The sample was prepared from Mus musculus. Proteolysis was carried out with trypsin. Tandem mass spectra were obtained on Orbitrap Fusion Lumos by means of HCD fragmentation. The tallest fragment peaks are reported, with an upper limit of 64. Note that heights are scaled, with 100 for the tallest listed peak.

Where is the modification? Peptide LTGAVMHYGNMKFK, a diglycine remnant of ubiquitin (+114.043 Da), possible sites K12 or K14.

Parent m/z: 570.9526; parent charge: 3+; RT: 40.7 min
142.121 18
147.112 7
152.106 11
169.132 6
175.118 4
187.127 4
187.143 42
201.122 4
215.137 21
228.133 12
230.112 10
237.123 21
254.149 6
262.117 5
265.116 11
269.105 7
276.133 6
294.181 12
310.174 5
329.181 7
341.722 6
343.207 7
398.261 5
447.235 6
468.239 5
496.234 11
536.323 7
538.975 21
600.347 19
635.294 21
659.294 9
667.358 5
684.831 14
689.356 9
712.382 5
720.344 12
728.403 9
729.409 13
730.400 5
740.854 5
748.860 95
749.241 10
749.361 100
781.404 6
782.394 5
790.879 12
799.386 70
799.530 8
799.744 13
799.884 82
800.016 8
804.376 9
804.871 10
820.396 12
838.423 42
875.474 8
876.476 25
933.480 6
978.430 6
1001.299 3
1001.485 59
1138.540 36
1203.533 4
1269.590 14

Looking at y1 at 147.112 and y2 at 294.181, the match is with K12, not with K14. The location is K12: LTGAVMHYGNMK(+114.04)FK.

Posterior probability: 0.98
Explained peaks: 147.112: y1, 294.181: y2, 536.323: y3, 667.358: y4, 781.404: y5, 838.423: y6, 1001.485: y7, 1138.540: y8, 1269.590: y9, 635.294: y9++, 684.831: y10++, 720.344: y11++, 748.860: y12++, 799.386: y13++, 215.137: b2, 790.879: y13-NH3++, 254.149: b3-H2O, 187.143: a2, 228.133: internal GAV, 230.112: internal TGA, 269.105: internal MH, 329.181: internal TGAV, 749.361: y12++ isotope, 799.884: y13++ isotope